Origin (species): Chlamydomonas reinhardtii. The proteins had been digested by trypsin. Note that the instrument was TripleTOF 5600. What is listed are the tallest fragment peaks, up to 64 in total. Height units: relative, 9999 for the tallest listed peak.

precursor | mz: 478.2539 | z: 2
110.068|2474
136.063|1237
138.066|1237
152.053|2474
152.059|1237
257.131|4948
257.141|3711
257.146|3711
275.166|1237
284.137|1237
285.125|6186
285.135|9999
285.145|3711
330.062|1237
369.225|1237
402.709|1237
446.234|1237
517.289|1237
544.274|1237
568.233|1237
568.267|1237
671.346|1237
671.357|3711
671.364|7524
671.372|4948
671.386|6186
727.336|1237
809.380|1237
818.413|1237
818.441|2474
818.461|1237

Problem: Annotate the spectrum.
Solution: y6 = 671.37 | y7 +F = 818.44 | b2 +HF = 285.14 | a2 = 257.14

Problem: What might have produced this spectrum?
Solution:
* HFPGEIQK, 0.99

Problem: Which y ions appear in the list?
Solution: y6 and y7.